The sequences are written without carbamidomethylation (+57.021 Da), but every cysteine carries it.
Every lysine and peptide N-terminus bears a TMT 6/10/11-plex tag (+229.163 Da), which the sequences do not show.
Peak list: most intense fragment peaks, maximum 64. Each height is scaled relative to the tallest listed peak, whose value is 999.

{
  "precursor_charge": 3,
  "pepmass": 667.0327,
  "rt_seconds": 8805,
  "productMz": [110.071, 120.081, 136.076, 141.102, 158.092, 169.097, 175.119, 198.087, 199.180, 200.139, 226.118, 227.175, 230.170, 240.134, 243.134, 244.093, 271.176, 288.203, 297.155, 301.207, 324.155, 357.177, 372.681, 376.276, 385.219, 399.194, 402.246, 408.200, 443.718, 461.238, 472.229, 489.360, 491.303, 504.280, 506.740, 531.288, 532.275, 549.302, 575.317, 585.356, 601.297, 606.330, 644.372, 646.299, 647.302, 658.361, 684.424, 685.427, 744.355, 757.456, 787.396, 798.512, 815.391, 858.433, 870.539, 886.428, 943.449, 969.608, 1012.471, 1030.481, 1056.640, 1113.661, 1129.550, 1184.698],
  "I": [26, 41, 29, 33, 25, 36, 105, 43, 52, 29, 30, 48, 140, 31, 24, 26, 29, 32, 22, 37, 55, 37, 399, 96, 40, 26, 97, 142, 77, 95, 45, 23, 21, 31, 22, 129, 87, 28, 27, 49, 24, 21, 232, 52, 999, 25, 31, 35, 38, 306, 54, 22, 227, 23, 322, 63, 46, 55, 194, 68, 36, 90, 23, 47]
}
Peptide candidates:
- ACADPAAGSVILLENLR: 0.99
Modifications: only the fixed ones | Calculated mass: 1998.0771 Da | Bonds covered: 16 of 16 | Order not fixed by the main ion series: none
Explained peaks:
  141.102 int(PA-CO)
  158.092 y1-NH3
  169.097 int(PA)
  175.119 y1
  199.180 int(IL-CO)
  227.175 int(IL)
  230.170 cleaved tag
  240.134 int(PAA)
  243.134 int(LE)
  244.093 int(EN)
  271.176 y2-NH3
  288.203 y2
  297.155 int(PAAG)
  301.207 b1
  357.177 int(LEN)
  385.219 y3-NH3
  402.246 y3
  461.238 b2
  504.280 a3
  531.288 y4
  532.275 b3
  644.372 y5
  647.302 b4
  744.355 b5
  757.456 y6
  787.396 a6
  815.391 b6
  858.433 a7
  870.539 y7
  886.428 b7
  943.449 b8
  969.608 y8
  1012.471 b9-H2O
  1030.481 b9
  1056.640 y9
  1113.661 y10
  1129.550 b10
  1184.698 y11

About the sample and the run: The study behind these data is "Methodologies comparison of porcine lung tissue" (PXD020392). Material from Sus scrofa domesticus was analysed. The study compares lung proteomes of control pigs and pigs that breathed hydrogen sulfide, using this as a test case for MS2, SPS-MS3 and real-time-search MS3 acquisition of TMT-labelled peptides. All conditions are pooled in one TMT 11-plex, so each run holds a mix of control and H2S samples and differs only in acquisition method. Digestion of the proteins employed trypsin. The mass spectrometer used was Orbitrap Fusion Lumos, with HCD as the fragmentation method.